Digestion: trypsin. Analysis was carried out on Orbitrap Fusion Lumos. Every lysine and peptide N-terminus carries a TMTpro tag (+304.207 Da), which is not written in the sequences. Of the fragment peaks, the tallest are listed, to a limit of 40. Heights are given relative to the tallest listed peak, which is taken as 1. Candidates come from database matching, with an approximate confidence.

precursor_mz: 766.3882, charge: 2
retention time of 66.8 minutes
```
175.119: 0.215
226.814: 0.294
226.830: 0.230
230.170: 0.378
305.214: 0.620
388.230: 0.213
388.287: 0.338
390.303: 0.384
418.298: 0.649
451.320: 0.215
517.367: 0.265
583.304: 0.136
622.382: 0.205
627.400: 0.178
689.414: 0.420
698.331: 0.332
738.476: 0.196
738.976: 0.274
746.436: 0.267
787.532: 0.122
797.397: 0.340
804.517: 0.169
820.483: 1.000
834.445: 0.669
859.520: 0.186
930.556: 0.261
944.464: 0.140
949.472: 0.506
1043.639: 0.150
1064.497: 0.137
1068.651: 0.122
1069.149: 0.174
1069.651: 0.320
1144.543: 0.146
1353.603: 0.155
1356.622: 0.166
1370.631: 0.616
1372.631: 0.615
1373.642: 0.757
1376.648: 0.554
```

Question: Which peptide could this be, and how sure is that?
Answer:
1) YDDVFAEVNR (0.99)

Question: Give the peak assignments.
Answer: 175.119 (y1) | 305.214 (tag ion) | 388.230 (y3) | 583.304 (b2) | 698.331 (b3) | 797.397 (b4) | 834.445 (y7) | 944.464 (b5) | 949.472 (y8) | 1064.497 (y9) | 1144.543 (b7)
Likely also present: IVGDGIAIKPTGNK (3+, m/z 765.81): 451.320 (y1) | 517.367 (b2) | 622.382 (y3) | 689.414 (b4) | 746.436 (b5) | 820.483 (y5) | 859.520 (b6) | 930.556 (b7) | 1043.639 (b8)